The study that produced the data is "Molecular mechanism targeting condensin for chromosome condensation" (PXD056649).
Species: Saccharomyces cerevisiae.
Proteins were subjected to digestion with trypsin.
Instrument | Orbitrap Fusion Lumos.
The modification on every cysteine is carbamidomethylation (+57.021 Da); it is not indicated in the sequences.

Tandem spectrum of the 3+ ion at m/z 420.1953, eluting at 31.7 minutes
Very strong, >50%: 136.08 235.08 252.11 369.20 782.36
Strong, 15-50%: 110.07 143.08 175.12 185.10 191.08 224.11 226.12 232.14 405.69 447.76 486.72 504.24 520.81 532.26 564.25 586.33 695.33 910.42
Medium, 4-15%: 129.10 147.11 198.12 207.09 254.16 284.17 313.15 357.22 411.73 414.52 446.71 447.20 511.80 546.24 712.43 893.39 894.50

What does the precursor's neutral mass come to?
1257.564 Da, calculated as (m/z − 1.00728) × 3.

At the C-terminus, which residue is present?
R = arginine.

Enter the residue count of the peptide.
Number of residues: 10.

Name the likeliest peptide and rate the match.
NHPQSYYHGR
Conf.: very strong, 99%

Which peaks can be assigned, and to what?
imm. H 110.07 | imm. Y 136.08 | y1 175.12 | y3^2 185.10 | internal PQ-CO 198.12 | a2 224.11 | internal PQ 226.12 | y2 232.14 | b2-NH3 235.08 | b2 252.11 | internal PQS 313.15 | y3 369.20 | precursor-NH3^3 414.52 | y7-H2O^2 446.71 | y7-NH3^2 447.20 | y8^2 504.24 | y4 532.26 | b5-H2O 546.24 | b5 564.25 | y5 695.33 | y6 782.36 | y7-NH3 893.39 | y7 910.42

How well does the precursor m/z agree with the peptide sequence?
Taking 420.1952 as the calculated m/z, the error equals +0.1 ppm.

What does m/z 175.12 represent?
m/z: 175.12 | Ion: y1 | Description: the last residue (R), charge 1+